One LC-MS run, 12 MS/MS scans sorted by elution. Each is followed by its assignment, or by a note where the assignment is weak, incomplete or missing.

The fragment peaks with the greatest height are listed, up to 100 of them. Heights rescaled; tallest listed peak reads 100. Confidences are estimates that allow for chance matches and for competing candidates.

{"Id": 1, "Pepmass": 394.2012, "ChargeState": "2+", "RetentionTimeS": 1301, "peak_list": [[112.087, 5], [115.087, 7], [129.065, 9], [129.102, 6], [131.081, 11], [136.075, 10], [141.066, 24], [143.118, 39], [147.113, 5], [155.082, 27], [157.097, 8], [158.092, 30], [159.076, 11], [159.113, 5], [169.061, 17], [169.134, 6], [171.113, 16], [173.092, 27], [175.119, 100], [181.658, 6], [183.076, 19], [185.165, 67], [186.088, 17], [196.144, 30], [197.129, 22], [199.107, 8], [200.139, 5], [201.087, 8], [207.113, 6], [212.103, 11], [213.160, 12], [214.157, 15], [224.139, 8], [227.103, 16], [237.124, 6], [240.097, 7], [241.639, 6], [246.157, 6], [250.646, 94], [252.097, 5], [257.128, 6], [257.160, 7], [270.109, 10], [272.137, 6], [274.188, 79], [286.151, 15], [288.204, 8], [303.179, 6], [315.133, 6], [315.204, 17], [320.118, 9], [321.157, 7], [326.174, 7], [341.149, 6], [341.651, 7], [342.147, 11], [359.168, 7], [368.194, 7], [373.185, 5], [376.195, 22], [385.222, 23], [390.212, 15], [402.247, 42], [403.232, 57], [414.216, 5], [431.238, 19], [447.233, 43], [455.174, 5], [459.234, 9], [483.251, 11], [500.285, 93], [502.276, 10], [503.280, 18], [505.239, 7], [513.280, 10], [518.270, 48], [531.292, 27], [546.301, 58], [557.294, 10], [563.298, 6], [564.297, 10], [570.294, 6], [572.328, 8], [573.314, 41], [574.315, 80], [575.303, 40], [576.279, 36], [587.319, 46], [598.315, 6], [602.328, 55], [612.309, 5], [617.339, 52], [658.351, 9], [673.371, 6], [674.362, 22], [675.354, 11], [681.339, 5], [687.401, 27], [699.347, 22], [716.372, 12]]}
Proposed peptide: EASPEVR (firm, 99%)
Marked peaks: y1 = 175.12; y4^2+ = 250.65; y4 = 500.29; y2 = 274.19; y3 = 403.23; y5 = 587.32; y1-17 = 158.09; a2 = 173.09; y3-18 = 385.22; b2-18 = 183.08; y4-17 = 483.25; b3-18 = 270.11; y6 = 658.35; b2 = 201.09; y2-17 = 257.16; internal PEV = 326.17; y4-18^2+ = 241.64; y5-17 = 570.29; imm(R-17) = 112.09

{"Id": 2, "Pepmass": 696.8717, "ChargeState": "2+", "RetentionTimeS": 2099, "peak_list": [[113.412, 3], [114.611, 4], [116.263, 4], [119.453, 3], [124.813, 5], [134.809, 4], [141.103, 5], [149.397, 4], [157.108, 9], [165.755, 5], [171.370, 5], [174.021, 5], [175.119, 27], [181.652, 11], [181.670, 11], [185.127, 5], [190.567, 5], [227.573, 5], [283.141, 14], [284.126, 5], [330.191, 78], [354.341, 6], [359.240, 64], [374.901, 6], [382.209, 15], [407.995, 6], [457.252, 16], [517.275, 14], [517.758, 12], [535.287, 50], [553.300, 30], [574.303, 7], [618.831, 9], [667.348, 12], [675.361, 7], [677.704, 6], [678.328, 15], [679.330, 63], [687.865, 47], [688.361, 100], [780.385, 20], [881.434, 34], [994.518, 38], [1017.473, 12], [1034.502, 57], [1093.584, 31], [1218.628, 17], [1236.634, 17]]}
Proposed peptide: RPGHTEAAVDLAR (good, 90%)
Marked peaks: precursor-17^2+ = 688.36; y3 = 359.24; b10 = 1034.50; precursor-18^2+ = 687.87; y1 = 175.12; y12 = 1236.63; b12 = 1218.63; b6 = 678.33; b10^2+ = 517.76; b10-17 = 1017.47; y12^2+ = 618.83; y1-18 = 157.11; b11^2+ = 574.30; internal LA = 185.13

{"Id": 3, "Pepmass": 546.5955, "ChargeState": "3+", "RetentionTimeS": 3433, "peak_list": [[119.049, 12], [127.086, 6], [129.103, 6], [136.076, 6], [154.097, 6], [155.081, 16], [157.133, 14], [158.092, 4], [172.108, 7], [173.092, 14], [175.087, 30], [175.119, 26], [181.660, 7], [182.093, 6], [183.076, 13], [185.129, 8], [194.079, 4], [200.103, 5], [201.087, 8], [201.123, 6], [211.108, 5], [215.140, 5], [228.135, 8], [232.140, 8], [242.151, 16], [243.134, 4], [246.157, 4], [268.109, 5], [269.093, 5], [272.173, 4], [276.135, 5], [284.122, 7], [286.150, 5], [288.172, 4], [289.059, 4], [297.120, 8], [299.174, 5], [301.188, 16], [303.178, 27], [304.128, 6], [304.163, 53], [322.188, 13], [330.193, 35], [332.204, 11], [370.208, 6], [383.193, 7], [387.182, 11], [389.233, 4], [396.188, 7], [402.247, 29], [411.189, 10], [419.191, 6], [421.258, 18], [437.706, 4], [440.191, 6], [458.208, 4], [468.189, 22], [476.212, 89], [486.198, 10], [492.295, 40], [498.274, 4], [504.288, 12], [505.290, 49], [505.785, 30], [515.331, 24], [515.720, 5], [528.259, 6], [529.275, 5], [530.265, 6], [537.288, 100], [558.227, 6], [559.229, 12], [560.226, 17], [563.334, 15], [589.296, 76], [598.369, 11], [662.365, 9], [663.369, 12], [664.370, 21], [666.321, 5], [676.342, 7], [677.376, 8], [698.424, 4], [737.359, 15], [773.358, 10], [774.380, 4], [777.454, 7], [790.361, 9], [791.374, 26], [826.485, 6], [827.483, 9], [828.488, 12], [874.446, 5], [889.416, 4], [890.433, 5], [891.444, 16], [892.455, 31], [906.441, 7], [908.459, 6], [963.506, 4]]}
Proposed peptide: GALQQSM[+15.9949]DNNAAVFR (good, 90%)
Marked peaks: y4 = 492.30; y1 = 175.12; y3 = 421.26; b3 = 242.15; y5 = 563.33; y2 = 322.19; y6 = 677.38; y8 = 906.44; b4 = 370.21; y1-17 = 158.09; b5 = 498.27; y8-17 = 889.42
Likely interfering peptide: QADLM[+15.9949]IVAGR, charge 2, m/z 545.29; its peaks: b2 = 200.10; y2 = 232.14; y3 = 303.18; y4 = 402.25; y5 = 515.33; y6 = 662.37

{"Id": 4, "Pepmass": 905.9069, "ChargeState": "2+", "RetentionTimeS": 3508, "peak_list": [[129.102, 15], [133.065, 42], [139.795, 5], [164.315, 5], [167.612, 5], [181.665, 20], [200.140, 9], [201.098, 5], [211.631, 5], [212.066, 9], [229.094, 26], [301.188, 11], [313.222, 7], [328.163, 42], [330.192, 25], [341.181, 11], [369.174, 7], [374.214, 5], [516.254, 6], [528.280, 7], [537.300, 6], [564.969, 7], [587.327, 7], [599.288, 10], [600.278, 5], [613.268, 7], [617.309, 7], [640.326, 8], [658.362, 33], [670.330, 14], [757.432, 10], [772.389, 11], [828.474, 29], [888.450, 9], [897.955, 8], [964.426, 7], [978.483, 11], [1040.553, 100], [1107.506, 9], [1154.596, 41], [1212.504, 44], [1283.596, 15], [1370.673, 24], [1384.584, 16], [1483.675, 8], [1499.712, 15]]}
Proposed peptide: NNVVTAPC[+57.0215]AGVDAGHVDD (good, 90%)
Marked peaks: y12 = 1212.50; b3 = 328.16; b2 = 229.09; y14 = 1384.58; b2-17 = 212.07; y15 = 1483.68; y6 = 613.27; b5 = 528.28; a2 = 201.10
Likely interfering peptide: AKIESENPDAVANVQAR, charge 2, m/z 906.47; its peaks: b2 = 200.14; b3 = 313.22; y3 = 374.21; y5 = 587.33; y6 = 658.36; y7 = 757.43; b7 = 772.39; y8 = 828.47; y10 = 1040.55; y11 = 1154.60; y13 = 1370.67; y14 = 1499.71

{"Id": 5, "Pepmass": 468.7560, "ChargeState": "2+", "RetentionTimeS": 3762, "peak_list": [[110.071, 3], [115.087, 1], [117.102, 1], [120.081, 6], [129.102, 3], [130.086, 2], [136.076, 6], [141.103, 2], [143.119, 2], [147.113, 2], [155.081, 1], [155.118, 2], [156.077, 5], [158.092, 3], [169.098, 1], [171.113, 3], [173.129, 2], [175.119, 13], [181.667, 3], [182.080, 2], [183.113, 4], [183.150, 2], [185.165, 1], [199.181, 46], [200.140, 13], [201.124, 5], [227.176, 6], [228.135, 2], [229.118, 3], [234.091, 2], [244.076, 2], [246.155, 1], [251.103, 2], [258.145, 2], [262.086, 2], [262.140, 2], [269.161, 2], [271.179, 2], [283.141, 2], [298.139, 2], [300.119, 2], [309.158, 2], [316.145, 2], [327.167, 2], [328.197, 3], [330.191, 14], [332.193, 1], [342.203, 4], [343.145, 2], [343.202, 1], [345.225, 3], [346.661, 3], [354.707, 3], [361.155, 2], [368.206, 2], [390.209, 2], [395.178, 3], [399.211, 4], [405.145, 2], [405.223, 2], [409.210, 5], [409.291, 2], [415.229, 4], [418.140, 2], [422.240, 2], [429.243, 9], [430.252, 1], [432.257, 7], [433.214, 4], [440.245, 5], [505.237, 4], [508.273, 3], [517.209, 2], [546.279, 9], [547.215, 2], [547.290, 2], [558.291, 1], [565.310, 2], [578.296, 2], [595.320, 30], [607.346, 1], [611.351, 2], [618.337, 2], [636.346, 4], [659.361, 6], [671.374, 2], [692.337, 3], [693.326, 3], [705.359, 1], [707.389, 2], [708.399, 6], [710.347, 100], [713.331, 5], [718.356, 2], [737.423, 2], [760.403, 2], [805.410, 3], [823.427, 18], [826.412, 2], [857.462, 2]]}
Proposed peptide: IDTVVFDK (good, 90%)
Marked peaks: y7 = 823.43; y6 = 708.40; imm(F) = 120.08; a2 = 201.12; y3 = 409.21; y4 = 508.27; y1-18 = 129.10; b2 = 229.12; y7-18 = 805.41; y6^2+ = 354.71; y1 = 147.11; y2 = 262.14; y1-17 = 130.09; y5 = 607.35
Likely interfering peptide: C[+57.0215]TVADPTLFSHR, charge 3, m/z 468.56; its peaks: y1 = 175.12; b2 = 262.09; b3 = 361.16; y3 = 399.21; y4 = 546.28; b5 = 547.22; y5 = 659.36; y7 = 857.46

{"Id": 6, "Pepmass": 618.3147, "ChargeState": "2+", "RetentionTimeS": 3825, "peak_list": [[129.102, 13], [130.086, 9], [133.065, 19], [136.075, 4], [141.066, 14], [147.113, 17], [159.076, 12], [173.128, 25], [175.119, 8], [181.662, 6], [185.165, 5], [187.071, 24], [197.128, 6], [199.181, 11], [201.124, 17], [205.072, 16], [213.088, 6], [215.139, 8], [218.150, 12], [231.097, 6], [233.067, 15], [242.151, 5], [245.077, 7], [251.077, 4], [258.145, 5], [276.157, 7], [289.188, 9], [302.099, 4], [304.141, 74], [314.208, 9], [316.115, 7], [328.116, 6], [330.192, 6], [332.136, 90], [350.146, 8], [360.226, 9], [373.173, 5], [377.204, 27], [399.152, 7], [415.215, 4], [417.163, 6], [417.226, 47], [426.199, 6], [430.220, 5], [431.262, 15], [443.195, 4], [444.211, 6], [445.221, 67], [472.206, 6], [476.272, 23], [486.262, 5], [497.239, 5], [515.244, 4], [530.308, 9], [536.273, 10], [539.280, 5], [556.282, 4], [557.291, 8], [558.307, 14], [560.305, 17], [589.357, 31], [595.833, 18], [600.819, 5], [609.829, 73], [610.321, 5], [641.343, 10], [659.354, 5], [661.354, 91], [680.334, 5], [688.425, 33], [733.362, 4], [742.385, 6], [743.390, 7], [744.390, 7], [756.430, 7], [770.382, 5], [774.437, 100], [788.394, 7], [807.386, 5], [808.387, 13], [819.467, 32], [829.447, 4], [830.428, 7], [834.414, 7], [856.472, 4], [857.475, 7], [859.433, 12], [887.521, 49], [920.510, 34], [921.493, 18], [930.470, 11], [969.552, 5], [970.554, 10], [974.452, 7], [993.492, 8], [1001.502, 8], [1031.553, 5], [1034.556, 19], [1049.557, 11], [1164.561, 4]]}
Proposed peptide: ADETMVLVTEK (firm, 99%)
Marked peaks: y8 = 920.51; y6 = 688.43; y7 = 819.47; y5 = 589.36; y3 = 377.20; b2 = 187.07; y4 = 476.27; y1 = 147.11; y1-18 = 129.10; a2 = 159.08; b8 = 859.43; y9 = 1049.56; internal LVT = 314.21; y1-17 = 130.09; y2 = 276.16; b4-18 = 399.15; b3 = 316.12; b4 = 417.16; y2-18 = 258.15; y9-18 = 1031.55

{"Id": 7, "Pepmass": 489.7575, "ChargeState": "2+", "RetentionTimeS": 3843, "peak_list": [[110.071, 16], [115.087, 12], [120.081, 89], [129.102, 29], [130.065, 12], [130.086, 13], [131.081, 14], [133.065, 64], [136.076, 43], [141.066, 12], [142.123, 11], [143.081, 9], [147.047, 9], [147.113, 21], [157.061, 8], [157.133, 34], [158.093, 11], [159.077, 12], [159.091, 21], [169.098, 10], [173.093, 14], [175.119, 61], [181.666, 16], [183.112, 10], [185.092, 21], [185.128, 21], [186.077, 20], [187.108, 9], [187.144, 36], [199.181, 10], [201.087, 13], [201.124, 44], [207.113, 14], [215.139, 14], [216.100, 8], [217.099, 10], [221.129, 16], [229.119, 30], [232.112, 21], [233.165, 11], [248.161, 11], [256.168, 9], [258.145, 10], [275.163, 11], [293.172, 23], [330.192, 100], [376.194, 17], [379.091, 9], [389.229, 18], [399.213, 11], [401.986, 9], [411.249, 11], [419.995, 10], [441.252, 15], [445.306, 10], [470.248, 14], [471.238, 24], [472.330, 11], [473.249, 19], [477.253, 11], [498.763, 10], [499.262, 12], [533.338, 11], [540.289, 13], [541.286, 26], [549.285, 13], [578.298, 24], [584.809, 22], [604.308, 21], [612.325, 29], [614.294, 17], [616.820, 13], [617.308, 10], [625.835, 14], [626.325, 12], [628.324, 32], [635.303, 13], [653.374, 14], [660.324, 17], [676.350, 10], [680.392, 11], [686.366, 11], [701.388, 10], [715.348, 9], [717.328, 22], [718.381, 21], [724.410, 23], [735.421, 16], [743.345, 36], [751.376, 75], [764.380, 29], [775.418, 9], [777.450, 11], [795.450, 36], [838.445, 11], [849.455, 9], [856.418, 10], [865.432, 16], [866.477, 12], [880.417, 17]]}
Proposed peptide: LTWTMAQK (good, 90%)
Marked peaks: a2 = 187.14; y1-18 = 129.10; y6 = 764.38; y5 = 578.30; y1 = 147.11; imm(W) = 159.09; y7 = 865.43; b2 = 215.14; y1-17 = 130.09; y4 = 477.25; y2-17 = 258.15
Likely interfering peptide: RVDQDELAAASHR, charge 3, m/z 489.92; its peaks: y1 = 175.12; y3 = 399.21; y4 = 470.25; b4 = 499.26; y5 = 541.29; y6 = 612.33; b5 = 614.29; b7 = 856.42

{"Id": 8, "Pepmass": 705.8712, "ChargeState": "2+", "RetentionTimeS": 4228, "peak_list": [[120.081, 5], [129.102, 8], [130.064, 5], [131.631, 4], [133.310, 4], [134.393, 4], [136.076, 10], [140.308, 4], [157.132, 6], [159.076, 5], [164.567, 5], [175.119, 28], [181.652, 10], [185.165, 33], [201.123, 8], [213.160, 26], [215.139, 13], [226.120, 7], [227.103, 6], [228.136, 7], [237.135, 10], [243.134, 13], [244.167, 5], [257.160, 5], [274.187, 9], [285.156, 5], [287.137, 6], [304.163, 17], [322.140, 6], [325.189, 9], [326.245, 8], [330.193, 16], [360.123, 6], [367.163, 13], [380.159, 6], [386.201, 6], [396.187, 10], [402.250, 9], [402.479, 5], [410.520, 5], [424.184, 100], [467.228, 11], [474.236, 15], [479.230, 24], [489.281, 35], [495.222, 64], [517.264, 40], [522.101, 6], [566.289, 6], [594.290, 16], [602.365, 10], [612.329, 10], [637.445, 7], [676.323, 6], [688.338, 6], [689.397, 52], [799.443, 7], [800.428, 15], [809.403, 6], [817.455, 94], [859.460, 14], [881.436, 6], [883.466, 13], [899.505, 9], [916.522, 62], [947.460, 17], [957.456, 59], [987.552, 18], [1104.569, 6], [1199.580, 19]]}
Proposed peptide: [-17.0265]-QPTGGAVQSLSQVR (firm, 99%)
Marked peaks: b5 = 424.18; y7 = 817.46; b6 = 495.22; y8 = 916.52; y6 = 689.40; y4 = 489.28; y1 = 175.12; b7 = 594.29; y7-17 = 800.43; b4 = 367.16; a6 = 467.23; a5 = 396.19; y5 = 602.37; y2 = 274.19; y3 = 402.25; y8-17 = 899.51; internal SL = 201.12; y7-18 = 799.44; internal VQ = 228.14; internal TGGA = 287.14; internal GGAV = 285.16; internal TG = 159.08; y2-17 = 257.16
Likely interfering peptide: IVLEPDDIPESGK, charge 2, m/z 706.37; its peaks: b2 = 213.16; b3 = 326.25; y5 = 517.26; y9 = 957.46; y11 = 1199.58

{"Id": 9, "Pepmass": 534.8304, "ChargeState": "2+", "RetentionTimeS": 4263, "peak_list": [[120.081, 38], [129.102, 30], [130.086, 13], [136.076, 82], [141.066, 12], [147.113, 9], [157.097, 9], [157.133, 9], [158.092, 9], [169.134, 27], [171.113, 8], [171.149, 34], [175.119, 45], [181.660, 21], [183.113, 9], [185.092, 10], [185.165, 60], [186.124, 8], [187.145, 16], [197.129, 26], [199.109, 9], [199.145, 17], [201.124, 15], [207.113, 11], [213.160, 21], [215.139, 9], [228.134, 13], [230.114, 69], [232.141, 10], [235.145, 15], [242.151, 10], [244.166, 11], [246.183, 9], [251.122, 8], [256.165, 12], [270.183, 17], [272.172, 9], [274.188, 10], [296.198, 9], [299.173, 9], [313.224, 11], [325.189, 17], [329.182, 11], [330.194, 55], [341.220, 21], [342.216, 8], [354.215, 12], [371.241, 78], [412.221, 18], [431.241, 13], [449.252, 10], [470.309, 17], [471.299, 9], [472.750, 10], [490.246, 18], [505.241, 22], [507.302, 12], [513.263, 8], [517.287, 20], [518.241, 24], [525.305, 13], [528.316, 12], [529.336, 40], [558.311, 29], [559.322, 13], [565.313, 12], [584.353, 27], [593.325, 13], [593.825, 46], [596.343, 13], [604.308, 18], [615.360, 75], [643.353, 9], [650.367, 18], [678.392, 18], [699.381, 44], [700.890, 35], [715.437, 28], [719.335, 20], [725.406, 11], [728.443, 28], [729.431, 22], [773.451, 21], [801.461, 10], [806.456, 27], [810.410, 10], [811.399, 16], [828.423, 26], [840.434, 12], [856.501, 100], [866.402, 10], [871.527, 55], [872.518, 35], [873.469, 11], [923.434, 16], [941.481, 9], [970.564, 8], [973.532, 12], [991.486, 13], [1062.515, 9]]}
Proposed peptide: LVGAIGAAVAAR (good, 90%)
Marked peaks: y10 = 856.50; y7 = 615.36; a2 = 185.17; y1 = 175.12; y8 = 728.44; b4 = 341.22; b2 = 213.16; b3 = 270.18; a4 = 313.22; y1-17 = 158.09
Likely interfering peptide: TQVTIAYEDNVPVR, charge 3, m/z 535.62; its peaks: b2 = 230.11; y2 = 274.19; b3 = 329.18; y3 = 371.24; y4 = 470.31; y5 = 584.35; y6 = 699.38; y7 = 828.42; y8 = 991.49

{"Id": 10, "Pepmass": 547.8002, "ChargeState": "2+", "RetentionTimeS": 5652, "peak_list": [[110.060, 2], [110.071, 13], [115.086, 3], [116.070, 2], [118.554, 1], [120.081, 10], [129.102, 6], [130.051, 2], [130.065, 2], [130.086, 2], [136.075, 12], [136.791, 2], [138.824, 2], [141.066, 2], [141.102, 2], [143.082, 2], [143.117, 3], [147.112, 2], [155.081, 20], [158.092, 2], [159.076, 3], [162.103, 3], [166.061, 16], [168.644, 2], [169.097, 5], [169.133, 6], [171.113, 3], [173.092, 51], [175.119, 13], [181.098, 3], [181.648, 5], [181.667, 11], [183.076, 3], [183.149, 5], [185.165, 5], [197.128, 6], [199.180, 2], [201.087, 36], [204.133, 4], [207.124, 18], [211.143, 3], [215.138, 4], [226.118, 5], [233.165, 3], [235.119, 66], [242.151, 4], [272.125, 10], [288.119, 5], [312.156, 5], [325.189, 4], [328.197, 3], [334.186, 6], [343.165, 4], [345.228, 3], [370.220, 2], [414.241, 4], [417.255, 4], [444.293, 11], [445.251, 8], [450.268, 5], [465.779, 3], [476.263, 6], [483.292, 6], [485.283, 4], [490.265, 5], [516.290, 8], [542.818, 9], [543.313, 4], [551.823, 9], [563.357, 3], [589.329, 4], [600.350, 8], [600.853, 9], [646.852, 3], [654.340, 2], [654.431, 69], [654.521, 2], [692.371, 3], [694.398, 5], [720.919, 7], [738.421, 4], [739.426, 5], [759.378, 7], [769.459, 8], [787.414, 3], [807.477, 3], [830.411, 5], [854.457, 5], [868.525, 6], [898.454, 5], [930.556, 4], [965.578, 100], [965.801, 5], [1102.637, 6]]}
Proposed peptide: TGEIMIFVGK (good, 90%)
Marked peaks: imm(F) = 120.08; y1-18 = 129.10; b3 = 288.12; y6 = 694.40; y4 = 450.27; y2 = 204.13; y7 = 807.48; b2 = 159.08; y5 = 563.36; y1 = 147.11; b2-18 = 141.07; y1-17 = 130.09
Likely interfering peptide: AEAAVPHPVDPIVLGR, charge 3, m/z 547.64; its peaks: y1 = 175.12; b2 = 201.09; b3 = 272.13; y4 = 444.29; y6 = 654.43; y7 = 769.46; y8 = 868.53; y9 = 965.58; y10 = 1102.64

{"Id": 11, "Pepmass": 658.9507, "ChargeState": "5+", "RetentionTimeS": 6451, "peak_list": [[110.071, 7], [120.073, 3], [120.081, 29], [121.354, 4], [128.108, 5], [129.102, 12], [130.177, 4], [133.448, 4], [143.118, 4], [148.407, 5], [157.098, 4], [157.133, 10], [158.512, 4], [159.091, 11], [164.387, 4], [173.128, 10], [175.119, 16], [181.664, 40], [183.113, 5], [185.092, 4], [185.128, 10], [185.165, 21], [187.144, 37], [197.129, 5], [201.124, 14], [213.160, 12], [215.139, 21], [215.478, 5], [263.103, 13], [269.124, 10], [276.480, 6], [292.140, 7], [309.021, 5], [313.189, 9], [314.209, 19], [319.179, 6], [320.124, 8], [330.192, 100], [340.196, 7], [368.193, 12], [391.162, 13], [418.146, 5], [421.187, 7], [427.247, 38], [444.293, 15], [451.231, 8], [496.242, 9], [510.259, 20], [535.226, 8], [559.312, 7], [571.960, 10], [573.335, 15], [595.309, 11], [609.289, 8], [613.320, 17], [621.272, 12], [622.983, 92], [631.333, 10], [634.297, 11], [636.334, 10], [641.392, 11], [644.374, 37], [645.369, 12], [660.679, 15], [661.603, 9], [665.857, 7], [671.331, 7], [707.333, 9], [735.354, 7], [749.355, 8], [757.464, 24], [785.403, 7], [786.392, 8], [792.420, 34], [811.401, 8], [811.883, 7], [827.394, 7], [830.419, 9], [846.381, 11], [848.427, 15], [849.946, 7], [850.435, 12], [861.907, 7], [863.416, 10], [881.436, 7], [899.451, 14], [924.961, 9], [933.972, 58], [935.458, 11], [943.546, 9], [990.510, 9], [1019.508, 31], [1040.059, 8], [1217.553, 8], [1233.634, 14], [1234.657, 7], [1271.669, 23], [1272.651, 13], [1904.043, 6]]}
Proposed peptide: VTVETTPGGGVTIVIPGHENVTLPHEMAHAVK (good, 90%)
Marked peaks: y17^3+ = 622.98; y17^2+ = 933.97; y9 = 1019.51; y9^2+ = 510.26; internal VTI = 314.21; b6-18 = 613.32; y18^3+ = 660.68; y15-17^2+ = 848.43; b2 = 201.12; b10 = 899.45; y11 = 1233.63; y1-18 = 129.10; internal PGGGV = 368.19; internal PGHENV = 634.30; a2 = 173.13; internal PGGG = 269.12; b6 = 631.33; y18^2+ = 990.51; y17-18^2+ = 924.96; y19^2+ = 1040.06; internal PGHEN = 535.23; b10-18 = 881.44; b8 = 785.40; internal PGHE = 421.19; imm(H) = 110.07; internal PGH = 292.14; b2-18 = 183.11

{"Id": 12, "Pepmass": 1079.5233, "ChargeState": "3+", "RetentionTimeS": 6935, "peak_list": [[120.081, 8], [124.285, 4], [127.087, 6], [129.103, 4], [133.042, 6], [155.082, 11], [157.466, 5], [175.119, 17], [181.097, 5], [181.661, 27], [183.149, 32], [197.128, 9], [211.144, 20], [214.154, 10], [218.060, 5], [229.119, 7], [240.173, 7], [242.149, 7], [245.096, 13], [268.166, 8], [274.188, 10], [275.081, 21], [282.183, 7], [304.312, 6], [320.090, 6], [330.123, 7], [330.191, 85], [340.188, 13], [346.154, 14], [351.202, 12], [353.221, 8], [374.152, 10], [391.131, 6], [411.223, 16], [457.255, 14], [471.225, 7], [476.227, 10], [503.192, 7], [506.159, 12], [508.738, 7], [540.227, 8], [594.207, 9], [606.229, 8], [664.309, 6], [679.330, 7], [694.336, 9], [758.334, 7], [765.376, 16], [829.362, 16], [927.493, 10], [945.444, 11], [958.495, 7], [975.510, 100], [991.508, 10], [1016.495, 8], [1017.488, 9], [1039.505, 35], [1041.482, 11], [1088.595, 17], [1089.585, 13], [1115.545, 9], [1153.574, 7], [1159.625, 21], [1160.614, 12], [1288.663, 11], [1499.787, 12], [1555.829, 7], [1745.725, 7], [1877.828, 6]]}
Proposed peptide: QIVM[+15.9949]GDADVAVC[+57.0215]GGVEGPIEALPIAAFSM[+15.9949]MR (tentative, 50%); else QIVM[+15.9949]GDADVAVC[+57.0215]GGVEGPIEALPIAAFSMM[+15.9949]R (tentative, 40%)
The fragments leave the site open.
Marked peaks for the first candidate: y9-64 = 975.51; y9 = 1039.51; y11-64 = 1159.63; y1 = 175.12; y10-64 = 1088.60; y7 = 829.36; y7-64 = 765.38; y12-64 = 1288.66; b9 = 945.44; a2 = 214.15; y4-64 = 476.23; y6-64 = 694.34; b11 = 1115.55; imm(F) = 120.08; y4 = 540.23; b2 = 242.15; y15-64 = 1555.83; b4-17 = 471.23; y6 = 758.33; imm(C(cam)) = 133.04

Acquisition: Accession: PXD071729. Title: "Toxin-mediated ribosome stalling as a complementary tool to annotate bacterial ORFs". The material is from Mycobacterium tuberculosis H37Rv. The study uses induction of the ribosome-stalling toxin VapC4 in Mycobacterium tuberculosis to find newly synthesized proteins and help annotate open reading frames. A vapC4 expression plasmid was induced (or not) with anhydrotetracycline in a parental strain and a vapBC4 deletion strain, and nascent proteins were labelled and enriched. Proteins were digested with trypsin. The spectra were recorded on Orbitrap Eclipse.